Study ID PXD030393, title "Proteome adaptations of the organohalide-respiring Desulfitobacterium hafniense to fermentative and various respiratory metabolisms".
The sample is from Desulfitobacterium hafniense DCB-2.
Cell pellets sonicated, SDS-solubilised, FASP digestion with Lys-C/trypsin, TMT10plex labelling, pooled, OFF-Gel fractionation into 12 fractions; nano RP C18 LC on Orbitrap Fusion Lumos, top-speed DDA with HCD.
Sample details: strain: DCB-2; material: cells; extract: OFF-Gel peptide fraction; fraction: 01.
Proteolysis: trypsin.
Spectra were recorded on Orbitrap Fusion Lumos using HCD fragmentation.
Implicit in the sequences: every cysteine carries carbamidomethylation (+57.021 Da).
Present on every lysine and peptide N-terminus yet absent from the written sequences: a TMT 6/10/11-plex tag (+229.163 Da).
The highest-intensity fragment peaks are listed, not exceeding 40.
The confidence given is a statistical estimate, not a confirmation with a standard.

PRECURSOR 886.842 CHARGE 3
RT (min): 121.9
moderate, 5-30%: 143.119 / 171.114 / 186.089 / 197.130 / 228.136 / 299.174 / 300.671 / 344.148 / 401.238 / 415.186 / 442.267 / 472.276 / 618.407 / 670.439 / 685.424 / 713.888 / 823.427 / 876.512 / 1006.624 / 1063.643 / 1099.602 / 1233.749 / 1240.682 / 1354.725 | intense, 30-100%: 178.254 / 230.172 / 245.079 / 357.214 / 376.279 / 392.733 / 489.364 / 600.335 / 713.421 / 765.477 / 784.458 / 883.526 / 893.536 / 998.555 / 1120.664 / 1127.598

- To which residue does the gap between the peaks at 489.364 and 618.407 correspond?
  The spacing comes out at 129.043. That corresponds to glutamate (E), residue mass 129.043.

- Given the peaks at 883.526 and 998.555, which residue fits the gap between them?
  The spacing of 115.029 matches aspartate (D), whose residue mass is 115.027.

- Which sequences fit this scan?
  {"NGAQIAVDEINALGGIQFELK": "99%"}

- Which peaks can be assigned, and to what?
  376.279 [y1]; 489.364 [y2]; 618.407 [y3]; 765.477 [y4]; 893.536 [y5]; 1006.624 [y6]; 1063.643 [y7]; 1120.664 [y8]; 1233.749 [y9]; 401.238 [b2]; 472.276 [b3]; 600.335 [b4]; 713.421 [b5]; 784.458 [b6]; 883.526 [b7]; 998.555 [b8]; 1127.598 [b9]; 1240.682 [b10]; 1354.725 [b11]; 876.512 [y5-NH3]; 685.424 [a5]; 1099.602 [a9]; 143.119 [int. AV-CO]; 171.114 [int. AV]; 186.089 [int. NA]; 228.136 [int. IN]; 245.079 [int. DE]; 299.174 [int. INA]; 344.148 [int. VDE]; 415.186 [int. AVDE]; 230.172 [intact tag]

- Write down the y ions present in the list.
  y1, y2, y3, y4, y5, y6, y7, y8 and y9.